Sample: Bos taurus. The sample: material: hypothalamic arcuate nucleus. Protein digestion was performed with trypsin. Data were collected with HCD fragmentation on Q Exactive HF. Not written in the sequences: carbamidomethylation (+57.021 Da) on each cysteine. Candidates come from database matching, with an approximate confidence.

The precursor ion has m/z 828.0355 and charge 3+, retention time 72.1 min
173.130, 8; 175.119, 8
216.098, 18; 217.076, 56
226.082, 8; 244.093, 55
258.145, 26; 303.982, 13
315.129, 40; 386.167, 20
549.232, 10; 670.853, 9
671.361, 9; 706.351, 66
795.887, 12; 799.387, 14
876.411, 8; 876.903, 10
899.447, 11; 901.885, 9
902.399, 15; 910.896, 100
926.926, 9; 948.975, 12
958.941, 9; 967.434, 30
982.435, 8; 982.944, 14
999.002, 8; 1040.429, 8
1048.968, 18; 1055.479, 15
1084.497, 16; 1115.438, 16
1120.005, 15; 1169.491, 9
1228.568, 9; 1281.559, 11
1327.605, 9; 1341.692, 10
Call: NEAAYLPSGDHSANSFDPESAFR
Probability correct: 90%
Modified residues: none | Elemental formula: C107H152N30O39 | Monoisotopic mass: 2481.0833 Da | Error: +0.6 ppm | Matched intensity: 55% | Backbone bonds with an ion: 8 of 22 | From protein: Protein transport protein sec16 (SEC16A, F1N6K7) | Order not fixed by the main ion series: N1-E2, P7-N14, S15-D17, P18-F22
Explained peaks: 175.119 is y1 +R, 706.351 is y6, 1055.479 is y9 +SFD, 910.896 is y17^2, 967.434 is y18^2 +L, 1048.968 is y19^2 +Y, 1120.005 is y21^2 +AA, 244.093 is b2 +NE, 315.129 is b3 +A, 386.167 is b4 +A, 549.232 is b5 +Y, 901.885 is y17-H2O^2, 226.082 is b2-H2O, 216.098 is a2